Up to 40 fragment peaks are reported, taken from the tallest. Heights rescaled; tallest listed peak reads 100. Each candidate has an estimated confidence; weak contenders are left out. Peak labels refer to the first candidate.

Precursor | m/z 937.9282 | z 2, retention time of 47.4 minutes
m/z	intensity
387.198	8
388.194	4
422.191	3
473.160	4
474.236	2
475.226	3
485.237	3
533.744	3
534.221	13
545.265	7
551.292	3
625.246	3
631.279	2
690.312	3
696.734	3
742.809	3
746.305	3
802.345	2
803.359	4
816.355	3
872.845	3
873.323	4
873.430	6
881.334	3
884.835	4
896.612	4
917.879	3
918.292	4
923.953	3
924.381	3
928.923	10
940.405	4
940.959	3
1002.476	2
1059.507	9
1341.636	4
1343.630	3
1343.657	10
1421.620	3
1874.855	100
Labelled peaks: y3 +PDR 387.20; y4 +S 474.24; y5 +A 545.27; y9 873.43; y10 +E 1002.48; y11 +G 1059.51; y14 +PGQ 1341.64; y16^2+ +DM[+15.9949] 802.35; b5 534.22; b6 +P 631.28; b8 +GQ 816.36; precursor-H2O^2+ 928.92; precursor 1874.86
Top candidate: ASIDM[+15.9949]PGQGEGASLASPDR
ID confidence: 0.99
Molecular formula: C75H123N23O31S
Mass error: -3.1 ppm
Bonds covered: 9 of 18
Source protein: Outer membrane protein TolC (SAMN05444388_102476, A0A1M5JCZ8)
Protein's organism: Flavobacterium johnsoniae
Precursor neutral mass: 1873.842 Da

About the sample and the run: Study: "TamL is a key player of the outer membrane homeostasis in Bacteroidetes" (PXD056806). Species sampled: Flavobacterium johnsoniae. Sample details: medium: CYE medium. Cleavage enzyme: trypsin. The instrument in this experiment was timsTOF Pro.